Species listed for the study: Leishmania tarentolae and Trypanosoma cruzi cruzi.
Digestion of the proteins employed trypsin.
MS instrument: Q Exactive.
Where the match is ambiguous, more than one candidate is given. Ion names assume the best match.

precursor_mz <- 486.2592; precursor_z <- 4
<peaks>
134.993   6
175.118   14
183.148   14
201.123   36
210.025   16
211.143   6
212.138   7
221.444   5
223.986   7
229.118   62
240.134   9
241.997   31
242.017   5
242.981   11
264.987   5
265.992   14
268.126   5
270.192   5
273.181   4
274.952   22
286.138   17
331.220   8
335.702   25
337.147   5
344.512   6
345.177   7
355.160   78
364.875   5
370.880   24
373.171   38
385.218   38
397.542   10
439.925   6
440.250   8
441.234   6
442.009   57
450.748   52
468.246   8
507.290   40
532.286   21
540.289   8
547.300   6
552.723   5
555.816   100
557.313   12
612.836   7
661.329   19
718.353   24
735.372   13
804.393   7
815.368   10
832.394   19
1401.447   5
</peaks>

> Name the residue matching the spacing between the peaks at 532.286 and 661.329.
It works out to 129.043, which fits glutamate (E) (residue mass 129.043).

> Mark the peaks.
175.118 y1, 183.148 int. PL-CO, 201.123 int. LD-CO, 211.143 int. PL, 229.118 int. LD, 270.192 b2, 331.220 y2, 335.702 y5²⁺, 370.880 y9³⁺, 385.218 b3, 441.234 int. PLTE, 450.748 y7²⁺, 507.290 y8²⁺, 532.286 b4, 540.289 y4-NH3, 547.300 y9-NH3²⁺, 555.816 y9²⁺, 557.313 y4, 612.836 y10²⁺, 661.329 b5, 718.353 b6, 804.393 a7, 815.368 b7-NH3, 832.394 b7

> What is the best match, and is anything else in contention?
RLDFEGNPLTELPERR (0.99)